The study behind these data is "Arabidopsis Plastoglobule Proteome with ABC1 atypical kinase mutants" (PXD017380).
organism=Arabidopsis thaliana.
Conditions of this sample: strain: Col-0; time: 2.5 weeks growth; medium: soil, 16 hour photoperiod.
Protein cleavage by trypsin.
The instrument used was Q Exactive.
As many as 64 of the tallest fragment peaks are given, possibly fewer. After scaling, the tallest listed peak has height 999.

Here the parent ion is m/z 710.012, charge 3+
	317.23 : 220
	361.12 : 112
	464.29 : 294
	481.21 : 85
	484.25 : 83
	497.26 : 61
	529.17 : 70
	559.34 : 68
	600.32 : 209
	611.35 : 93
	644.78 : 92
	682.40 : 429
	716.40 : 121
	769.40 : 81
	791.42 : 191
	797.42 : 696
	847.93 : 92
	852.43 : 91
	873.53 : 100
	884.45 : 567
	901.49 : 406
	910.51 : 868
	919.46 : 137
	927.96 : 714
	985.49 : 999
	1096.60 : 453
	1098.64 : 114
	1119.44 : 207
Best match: GTDSGENENKSVLDAFFLGK - 0.99
Calculated mass: 2127.0120 Da
Intensity explained: 75%
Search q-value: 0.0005
Neutral mass: 2127.014 Da
Identified fragments: {"y4": 464.29, "int DAFF": 481.21, "y5": 611.35, "y6": 682.40, "y14^2": 791.42, "y7": 797.42, "y16^2": 884.45, "y8": 910.51, "y17-NH3^2": 919.46, "y17^2": 927.96, "y18^2": 985.49, "y10": 1096.60, "b11": 1119.44}